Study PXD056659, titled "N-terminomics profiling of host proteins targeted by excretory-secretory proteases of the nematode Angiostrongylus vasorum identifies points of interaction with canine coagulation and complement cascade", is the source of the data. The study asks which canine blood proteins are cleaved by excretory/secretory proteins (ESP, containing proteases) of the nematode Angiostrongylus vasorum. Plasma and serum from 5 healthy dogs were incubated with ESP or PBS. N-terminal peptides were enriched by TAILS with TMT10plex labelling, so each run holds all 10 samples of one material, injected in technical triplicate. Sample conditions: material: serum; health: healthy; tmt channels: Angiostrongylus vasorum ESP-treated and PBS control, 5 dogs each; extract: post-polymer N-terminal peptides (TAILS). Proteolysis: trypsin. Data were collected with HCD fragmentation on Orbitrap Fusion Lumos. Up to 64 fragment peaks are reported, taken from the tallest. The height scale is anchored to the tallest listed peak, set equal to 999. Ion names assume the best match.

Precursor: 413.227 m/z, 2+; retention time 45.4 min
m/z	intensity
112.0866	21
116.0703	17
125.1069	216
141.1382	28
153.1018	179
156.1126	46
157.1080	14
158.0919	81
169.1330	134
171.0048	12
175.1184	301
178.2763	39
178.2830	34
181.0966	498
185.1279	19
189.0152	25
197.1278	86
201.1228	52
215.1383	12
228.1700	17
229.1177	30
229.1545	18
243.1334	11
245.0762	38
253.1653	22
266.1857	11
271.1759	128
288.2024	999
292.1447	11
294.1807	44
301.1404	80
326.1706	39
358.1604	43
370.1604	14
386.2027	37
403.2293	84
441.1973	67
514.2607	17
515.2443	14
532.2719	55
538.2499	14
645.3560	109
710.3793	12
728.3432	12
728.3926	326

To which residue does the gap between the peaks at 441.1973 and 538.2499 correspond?
The gap comes to 97.0526. The residue that fits is proline (P), residue mass 97.0528.

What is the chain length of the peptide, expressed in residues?
It has 7 residues.

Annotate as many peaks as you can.
175.1184 y1 +R, 288.2024 y2 +L, 245.0762 b2 +ED, 441.1973 b4 +PV, 538.2499 b5 +P, 157.1080 y1-H2O, 158.0919 y1-NH3, 271.1759 y2-NH3, 169.1330 internal PV-CO, 197.1278 internal PV, 294.1807 internal PVP, 112.0866 Imm-R-NH3

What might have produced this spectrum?
#1 EDPVPLR (0.90)

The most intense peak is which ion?
It is y2 at m/z 288.2024: the last 2 residues (LR), charge 1+.

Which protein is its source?
Coagulation factor VIII (F8, O18806, Canis lupus), residues 1096 to 1102; the same sequence is also encoded elsewhere (other genes: 3).